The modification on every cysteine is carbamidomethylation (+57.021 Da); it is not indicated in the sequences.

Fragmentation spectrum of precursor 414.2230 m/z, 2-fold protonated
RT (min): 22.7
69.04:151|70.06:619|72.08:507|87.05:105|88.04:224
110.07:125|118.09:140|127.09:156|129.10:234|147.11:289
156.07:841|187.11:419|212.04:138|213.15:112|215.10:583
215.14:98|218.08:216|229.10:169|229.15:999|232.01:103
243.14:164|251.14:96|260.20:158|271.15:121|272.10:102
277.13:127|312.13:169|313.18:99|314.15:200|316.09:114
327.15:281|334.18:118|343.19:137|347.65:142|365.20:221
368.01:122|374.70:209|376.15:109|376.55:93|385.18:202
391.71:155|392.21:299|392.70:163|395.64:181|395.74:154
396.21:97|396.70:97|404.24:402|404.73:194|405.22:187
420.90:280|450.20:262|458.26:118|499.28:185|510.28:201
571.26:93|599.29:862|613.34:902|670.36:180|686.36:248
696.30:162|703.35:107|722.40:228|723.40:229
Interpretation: DVNRNPL
Conf.: possible, 50%
Ion assignments: {"70.06": "imm P", "72.08": "imm V", "87.05": "imm N", "88.04": "a1", "187.11": "a2", "215.10": "b2", "229.15": "y2", "343.19": "y3", "405.22": "prec-H2O^2", "599.29": "b5", "613.34": "y5"}

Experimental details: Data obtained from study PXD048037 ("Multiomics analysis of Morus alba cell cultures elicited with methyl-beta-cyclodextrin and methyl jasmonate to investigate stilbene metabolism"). The sample was prepared from Morus alba. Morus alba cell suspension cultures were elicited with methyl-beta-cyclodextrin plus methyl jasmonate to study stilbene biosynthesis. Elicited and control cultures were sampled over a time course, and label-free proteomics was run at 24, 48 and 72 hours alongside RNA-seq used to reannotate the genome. Conditions of this sample: material: suspension culture cells; extract: total protein, phenol extraction, tryptic digest. Protease used: trypsin. How were the spectra acquired? On 6550 iFunnel Q-TOF LC/MS, using CID.